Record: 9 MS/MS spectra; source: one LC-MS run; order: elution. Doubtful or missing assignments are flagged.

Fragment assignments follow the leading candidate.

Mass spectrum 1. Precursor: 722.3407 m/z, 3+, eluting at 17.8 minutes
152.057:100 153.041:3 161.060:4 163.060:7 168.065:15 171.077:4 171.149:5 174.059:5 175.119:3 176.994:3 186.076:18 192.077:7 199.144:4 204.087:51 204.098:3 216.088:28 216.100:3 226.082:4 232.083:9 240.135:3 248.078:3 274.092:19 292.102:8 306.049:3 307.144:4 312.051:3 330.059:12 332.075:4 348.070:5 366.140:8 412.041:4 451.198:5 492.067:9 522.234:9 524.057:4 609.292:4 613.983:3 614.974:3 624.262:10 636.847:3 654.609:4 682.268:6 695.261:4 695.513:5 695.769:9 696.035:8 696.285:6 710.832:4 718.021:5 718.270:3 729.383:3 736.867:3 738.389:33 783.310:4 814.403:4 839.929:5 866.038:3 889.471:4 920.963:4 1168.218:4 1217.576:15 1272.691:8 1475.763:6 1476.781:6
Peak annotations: none made
ID: unidentified

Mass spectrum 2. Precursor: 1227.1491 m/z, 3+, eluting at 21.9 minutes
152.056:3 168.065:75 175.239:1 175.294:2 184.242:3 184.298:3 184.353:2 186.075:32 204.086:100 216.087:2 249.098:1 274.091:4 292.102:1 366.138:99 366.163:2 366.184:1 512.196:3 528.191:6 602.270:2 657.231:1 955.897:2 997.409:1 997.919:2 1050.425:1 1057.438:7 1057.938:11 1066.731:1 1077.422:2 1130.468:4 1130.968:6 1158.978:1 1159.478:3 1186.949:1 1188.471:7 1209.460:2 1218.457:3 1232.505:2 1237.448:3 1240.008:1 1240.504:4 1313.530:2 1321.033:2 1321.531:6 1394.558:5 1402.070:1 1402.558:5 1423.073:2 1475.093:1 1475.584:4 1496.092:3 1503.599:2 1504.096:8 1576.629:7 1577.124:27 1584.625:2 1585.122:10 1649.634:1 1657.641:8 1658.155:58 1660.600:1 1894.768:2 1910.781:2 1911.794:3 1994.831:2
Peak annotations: oxonium HexNAc (204.086), oxonium HexHexNAc (366.138), oxonium HexNAc-2H2O (168.065), oxonium HexNAc-H2O (186.075), Y1++ isotope (1057.938), Y1++ (1057.438), Y4++ isotope (1321.531), Y1+Fuc++ isotope (1130.968), oxonium Hex2HexNAc (528.191), Y1+Fuc++ (1130.468), Y3++ isotope (1240.504), Y2++ isotope (1159.478), b9 (1237.448), oxonium HexHexNAcFuc (512.196), Y0 isotope (1911.794), Y4++ (1321.033), Y0++ (955.897), Y0 (1910.781), b8 (1077.422), b5 (602.270), b6++ (366.163), a9 (1209.460), Y3++ (1240.008), Y2++ (1158.978), Y5++ (1402.070)
ID: C(cam)IGRDEC(cam)WC(cam)PANSTGK, glycosylated (about 1769 Da of glycan, composition uncertain) (0.90)

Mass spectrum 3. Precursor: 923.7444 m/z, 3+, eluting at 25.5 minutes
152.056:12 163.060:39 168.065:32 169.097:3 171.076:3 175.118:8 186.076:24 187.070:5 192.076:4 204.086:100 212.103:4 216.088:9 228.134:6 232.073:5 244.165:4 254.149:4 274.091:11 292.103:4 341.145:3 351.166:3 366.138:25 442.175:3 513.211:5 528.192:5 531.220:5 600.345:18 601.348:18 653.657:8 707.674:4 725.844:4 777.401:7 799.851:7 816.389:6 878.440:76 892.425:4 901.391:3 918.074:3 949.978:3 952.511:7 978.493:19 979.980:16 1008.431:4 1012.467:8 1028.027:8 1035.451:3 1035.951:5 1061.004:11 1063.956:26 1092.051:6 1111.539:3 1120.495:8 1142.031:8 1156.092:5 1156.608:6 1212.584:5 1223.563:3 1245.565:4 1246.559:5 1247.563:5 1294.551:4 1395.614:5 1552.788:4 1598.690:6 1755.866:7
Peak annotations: oxonium HexNAc (204.086), Y1++ (878.440), oxonium HexNAc-2H2O (168.065), oxonium HexHexNAc (366.138), oxonium HexNAc-H2O (186.076), Y2++ (979.980), Y3++ (1061.004), y9 (1012.467), Y4++ (1142.031), Y2+++ (653.657), Y1 (1755.866), b2 (228.134), oxonium Hex2HexNAc (528.192), y11 (1212.584), Y0 (1552.788), Y3+++ (707.674), y2 (244.165), y10 (1111.539)
ID: INITVSDVNDHTPK with an N-glycan of about 1216 Da, composition not settled (0.90)

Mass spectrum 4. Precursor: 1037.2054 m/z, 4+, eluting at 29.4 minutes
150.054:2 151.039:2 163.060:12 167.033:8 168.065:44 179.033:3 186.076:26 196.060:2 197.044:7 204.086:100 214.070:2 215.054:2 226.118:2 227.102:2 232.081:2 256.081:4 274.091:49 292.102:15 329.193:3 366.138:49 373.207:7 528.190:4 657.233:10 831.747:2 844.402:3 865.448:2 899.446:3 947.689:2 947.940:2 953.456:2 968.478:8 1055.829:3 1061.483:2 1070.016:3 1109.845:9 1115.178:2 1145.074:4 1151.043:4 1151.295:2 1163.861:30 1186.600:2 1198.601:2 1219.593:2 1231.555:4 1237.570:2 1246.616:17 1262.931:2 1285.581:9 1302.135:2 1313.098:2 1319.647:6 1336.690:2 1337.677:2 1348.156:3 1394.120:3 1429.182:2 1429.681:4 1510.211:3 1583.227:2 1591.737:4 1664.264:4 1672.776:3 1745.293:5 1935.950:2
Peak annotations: none made
ID: no peptide assigned

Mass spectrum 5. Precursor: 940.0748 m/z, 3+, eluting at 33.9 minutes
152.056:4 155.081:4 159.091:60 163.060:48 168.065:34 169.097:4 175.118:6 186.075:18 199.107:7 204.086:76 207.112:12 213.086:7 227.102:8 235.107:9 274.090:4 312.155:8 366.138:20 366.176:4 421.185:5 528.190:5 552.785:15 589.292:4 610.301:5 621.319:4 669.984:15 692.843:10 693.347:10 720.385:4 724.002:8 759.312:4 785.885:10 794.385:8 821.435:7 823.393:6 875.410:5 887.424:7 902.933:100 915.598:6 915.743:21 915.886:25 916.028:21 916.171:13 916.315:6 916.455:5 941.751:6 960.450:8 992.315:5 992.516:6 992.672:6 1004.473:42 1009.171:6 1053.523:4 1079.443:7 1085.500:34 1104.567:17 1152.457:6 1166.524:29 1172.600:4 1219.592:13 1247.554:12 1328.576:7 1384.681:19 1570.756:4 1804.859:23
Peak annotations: Y1++ (902.933), oxonium HexNAc (204.086), imm. W (159.091), Y2++ (1004.473), Y3++ (1085.500), oxonium HexNAc-2H2O (168.065), Y4++ (1166.524), Y1 (1804.859), oxonium HexHexNAc (366.138), oxonium HexNAc-H2O (186.075), Y2+++ (669.984), a2 (207.112), Y5++ (1247.554), b2 (235.107), Y3+++ (724.002), internal PDV (312.155), internal PD (213.086), y1 (175.118), oxonium Hex2HexNAc (528.190), b3 (421.185)
ID: AYWPDVIHSFPN(HexNAc2Hex5)R (0.90)
Calculated mass: 2817.2015 Da
Order not fixed by the main ion series: A1-Y2, P4-N12

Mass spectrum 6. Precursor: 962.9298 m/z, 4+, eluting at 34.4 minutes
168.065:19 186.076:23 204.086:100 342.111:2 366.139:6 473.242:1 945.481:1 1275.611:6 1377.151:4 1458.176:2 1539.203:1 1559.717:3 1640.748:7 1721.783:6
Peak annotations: none made
ID: not identified

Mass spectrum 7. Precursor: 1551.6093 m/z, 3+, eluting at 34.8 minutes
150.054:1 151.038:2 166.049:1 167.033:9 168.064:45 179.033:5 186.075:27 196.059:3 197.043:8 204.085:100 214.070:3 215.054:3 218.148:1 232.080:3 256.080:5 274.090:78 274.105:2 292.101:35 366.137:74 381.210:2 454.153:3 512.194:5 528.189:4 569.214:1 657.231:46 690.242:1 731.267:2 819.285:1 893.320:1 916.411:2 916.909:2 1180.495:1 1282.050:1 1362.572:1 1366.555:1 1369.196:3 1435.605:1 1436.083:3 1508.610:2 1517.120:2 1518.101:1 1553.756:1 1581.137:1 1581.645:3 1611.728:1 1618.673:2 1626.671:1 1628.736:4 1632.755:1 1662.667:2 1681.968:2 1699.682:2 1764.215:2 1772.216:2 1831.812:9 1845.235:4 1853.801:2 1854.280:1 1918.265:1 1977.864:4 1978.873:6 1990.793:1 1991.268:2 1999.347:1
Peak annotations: none made
ID: unknown

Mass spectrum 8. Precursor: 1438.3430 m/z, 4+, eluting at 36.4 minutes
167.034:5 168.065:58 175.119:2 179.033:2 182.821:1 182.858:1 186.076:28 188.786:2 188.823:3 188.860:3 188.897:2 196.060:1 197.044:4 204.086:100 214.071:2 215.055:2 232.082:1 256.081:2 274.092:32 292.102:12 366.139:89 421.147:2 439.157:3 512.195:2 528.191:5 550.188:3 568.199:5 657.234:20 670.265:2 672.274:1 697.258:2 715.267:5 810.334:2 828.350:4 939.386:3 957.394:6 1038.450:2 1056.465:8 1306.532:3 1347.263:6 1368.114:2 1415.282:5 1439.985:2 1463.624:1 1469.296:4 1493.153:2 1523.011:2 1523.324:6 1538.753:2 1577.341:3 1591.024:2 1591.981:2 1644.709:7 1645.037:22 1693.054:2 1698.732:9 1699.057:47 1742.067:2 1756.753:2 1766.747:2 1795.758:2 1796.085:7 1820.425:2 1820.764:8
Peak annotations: none made
ID: not identified

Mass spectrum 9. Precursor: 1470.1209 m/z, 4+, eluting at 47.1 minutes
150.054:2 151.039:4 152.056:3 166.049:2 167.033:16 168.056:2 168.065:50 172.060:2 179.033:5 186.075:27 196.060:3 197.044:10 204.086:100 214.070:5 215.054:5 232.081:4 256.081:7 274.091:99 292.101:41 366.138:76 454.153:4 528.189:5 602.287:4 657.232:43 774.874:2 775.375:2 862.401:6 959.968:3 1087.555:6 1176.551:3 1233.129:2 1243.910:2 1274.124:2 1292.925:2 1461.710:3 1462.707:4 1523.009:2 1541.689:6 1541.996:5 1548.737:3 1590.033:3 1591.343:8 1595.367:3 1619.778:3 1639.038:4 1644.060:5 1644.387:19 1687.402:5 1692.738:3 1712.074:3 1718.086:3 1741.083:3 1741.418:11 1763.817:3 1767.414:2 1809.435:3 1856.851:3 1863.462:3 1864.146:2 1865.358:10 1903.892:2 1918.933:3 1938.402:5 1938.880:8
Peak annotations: oxonium HexNAc (204.086), oxonium NeuAc-H2O (274.091), oxonium HexHexNAc (366.138), oxonium HexNAc-2H2O (168.065), oxonium HexHexNAcNeuAc (657.232), oxonium NeuAc (292.101), oxonium HexNAc-H2O (186.075), Y1++ (1865.358), y7 (862.401), y9 (1087.555), oxonium Hex2HexNAc (528.189), Y1+Fuc++ (1938.402), y5 (602.287), y12 isotope (1462.707), y12 (1461.710), y14 (1619.778), y13 (1548.737), y17++ (959.968), y17 (1918.933), Y0++ (1763.817), y13++ isotope (775.375), Y1+++ (1243.910), y13++ (774.874)
ID: NC(cam)GVN(HexNAc4Hex5Fuc1NeuAc2)C(cam)SGDVFTALIGEIASPNYPKPYPENSR (0.90)
Calculated mass: 5876.4597 Da
Order not fixed by the main ion series: N1-I15, G16-I18, P21-Y23, P24-K25, P26-Y27, P28-R32

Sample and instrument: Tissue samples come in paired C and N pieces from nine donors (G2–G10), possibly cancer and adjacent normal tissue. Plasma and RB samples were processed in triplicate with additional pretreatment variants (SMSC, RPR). Cleaved with trypsin. Fragmentation mode: HCD.